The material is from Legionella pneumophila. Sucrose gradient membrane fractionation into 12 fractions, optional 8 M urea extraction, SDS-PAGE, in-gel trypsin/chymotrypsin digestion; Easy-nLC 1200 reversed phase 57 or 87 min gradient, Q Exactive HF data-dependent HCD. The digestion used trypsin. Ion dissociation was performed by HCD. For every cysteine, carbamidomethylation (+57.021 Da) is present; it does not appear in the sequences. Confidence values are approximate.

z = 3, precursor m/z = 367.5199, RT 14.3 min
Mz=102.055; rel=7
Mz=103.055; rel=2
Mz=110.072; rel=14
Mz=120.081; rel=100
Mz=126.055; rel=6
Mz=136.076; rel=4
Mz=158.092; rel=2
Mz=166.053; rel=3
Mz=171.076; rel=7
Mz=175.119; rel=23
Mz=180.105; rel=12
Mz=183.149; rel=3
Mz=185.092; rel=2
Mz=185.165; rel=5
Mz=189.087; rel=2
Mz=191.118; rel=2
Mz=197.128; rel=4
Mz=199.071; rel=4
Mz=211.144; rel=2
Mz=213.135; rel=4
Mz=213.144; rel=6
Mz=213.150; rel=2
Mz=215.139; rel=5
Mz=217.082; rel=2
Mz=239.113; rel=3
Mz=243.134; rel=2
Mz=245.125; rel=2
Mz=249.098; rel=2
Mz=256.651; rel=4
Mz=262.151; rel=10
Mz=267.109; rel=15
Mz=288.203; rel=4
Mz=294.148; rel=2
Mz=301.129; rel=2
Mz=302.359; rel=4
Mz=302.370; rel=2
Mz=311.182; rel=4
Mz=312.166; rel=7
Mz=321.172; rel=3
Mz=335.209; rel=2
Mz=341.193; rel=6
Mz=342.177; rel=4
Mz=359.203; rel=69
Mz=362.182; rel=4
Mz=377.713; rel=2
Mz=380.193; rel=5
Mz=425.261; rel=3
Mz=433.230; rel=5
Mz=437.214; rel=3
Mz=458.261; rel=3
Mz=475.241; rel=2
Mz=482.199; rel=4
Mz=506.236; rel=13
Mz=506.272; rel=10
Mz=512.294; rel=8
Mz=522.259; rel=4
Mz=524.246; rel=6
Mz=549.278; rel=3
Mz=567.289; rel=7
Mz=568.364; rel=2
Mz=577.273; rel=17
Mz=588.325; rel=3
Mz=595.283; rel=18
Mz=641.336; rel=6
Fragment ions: y1 +R = 175.12 | y2 +S = 262.15 | y3 +P = 359.20 | y3++ = 180.11 | y4 +F = 506.27 | b2 +HE = 267.11 | b3 +I = 380.19 | b4 +G = 437.21 | b5 +S = 524.25 | b6 +A = 595.28 | y1-NH3 = 158.09 | y2-NH3 = 245.13 | y3-H2O = 341.19 | y3-NH3 = 342.18 | b2-H2O = 249.10 | b3-H2O = 362.18 | b5-H2O = 506.24 | b6-H2O = 577.27 | a2 = 239.11 | a6 = 567.29 | int. PS = 185.09 | int. EI-CO = 215.14 | int. EI = 243.13 | immonium E = 102.06 | immonium H = 110.07 | immonium F = 120.08
ID: HEIGSAFPSR
Match confidence: almost certain, 99%
Modified residues: none | Explained intensity: 72% | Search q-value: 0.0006 | Protein: Cell shape-determining protein MreB (mreB_1, A0A0C9N220)